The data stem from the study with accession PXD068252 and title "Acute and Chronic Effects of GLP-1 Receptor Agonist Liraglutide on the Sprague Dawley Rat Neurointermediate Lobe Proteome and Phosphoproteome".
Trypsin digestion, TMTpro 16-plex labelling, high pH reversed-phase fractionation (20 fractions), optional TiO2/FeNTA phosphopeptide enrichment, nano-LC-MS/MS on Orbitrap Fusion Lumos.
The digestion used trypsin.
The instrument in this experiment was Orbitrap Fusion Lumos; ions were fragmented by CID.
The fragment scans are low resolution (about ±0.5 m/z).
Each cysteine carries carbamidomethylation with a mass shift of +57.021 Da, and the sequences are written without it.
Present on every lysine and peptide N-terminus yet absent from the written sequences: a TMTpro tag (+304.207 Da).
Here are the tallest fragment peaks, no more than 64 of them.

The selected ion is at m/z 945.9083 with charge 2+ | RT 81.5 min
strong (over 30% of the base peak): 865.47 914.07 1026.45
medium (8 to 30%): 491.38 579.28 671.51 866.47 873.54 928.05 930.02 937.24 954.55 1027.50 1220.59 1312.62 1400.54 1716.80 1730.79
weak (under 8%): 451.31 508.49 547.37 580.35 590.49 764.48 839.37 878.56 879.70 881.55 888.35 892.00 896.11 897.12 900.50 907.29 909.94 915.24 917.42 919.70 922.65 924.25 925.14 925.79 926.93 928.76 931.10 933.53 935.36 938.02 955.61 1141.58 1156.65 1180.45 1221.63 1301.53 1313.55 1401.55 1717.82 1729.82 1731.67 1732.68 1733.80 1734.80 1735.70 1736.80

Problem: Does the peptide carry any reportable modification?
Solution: None to report.

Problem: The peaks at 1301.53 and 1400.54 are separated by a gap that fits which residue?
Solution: The spacing of 99.01 matches valine (V), whose residue mass is 99.07.

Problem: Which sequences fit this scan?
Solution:
  WVCDGQFDCEDR, very strong, 99%

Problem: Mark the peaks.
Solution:
| m/z | ion |
|---|---|
| 1026.45 | y8 |
| 865.47 | b4 |
| 937.24 | precursor-H2O^2 |
| 579.28 | y4 |
| 1312.62 | b8 |
| 1027.50 | y8 13C |
| 491.38 | b1 |
| 1716.80 | b11 |
| 1400.54 | y11 |
| 866.47 | b4 13C |
| 1301.53 | y10 |
| 1313.55 | b8 13C |
| 1141.58 | y9 |
| 580.35 | y4 13C |
| 1717.82 | b11 13C |
| 1401.55 | y11 13C |
| 590.49 | b2 |

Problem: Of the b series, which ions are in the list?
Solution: b1, b2, b4, b8 and b11.

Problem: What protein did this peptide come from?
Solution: Low-density lipoprotein receptor-related protein 8 (Lrp8, A6JYS8), residues 221 to 232.